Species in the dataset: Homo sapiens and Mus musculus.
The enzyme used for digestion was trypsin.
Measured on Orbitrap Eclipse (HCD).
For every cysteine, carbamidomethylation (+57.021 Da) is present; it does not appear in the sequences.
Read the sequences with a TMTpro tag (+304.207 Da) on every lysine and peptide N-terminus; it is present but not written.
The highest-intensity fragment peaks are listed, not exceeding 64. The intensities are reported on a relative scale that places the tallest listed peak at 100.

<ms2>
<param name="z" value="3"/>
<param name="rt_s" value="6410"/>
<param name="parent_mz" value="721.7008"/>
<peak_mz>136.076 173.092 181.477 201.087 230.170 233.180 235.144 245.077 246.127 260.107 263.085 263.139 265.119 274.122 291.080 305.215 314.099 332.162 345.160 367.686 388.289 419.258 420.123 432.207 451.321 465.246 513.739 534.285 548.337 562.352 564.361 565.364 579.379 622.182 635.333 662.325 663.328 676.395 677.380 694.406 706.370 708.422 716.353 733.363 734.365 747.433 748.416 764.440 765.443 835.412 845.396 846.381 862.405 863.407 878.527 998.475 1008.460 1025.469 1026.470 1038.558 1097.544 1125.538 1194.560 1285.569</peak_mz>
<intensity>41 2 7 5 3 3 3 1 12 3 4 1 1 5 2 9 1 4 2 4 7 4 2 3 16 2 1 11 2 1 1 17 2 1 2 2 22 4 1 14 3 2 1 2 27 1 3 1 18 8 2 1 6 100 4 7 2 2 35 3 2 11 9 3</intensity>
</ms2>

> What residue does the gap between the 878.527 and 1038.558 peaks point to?
Spacing 160.031 -> cysteine (C) with carbamidomethylation, residue mass 160.031.

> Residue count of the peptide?
13 amino acid residues.

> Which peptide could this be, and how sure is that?
NDEAEYVCIAENK
Probability correct: 0.99
Alternatives: none in contention

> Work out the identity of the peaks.
136.076 -> immonium Y; 173.092 -> int(EA-CO); 201.087 -> int(EA); 235.144 -> int(YV-CO); 245.077 -> int(DE); 246.127 -> int(CI-CO); 260.107 -> int(VC); 263.139 -> int(YV); 274.122 -> int(CI); 305.215 -> whole tag; 345.160 -> int(CIA); 419.258 -> b(1); 451.321 -> y(1); 534.285 -> b(2); 548.337 -> y(2)-NH3; 565.364 -> y(2); 635.333 -> a(3); 663.328 -> b(3); 676.395 -> y(3)-H2O; 677.380 -> y(3)-NH3; 694.406 -> y(3); 706.370 -> y(9)-H2O^2; 716.353 -> b(4)-H2O; 734.365 -> b(4); 747.433 -> y(4)-H2O; 748.416 -> y(4)-NH3; 765.443 -> y(4); 835.412 -> a(5); 845.396 -> b(5)-H2O; 846.381 -> b(5)-NH3; 863.407 -> b(5); 878.527 -> y(5); 998.475 -> a(6); 1008.460 -> b(6)-H2O; 1026.470 -> b(6); 1038.558 -> y(6); 1097.544 -> a(7); 1125.538 -> b(7); 1285.569 -> b(8)

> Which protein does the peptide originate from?
Neural cell adhesion molecule 1 (Ncam1, P13595, Mus musculus), residues 281 to 293.

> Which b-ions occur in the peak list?
b1, b2, b3, b4, b5, b6, b7 and b8.

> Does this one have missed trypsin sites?
Missed sites: 0.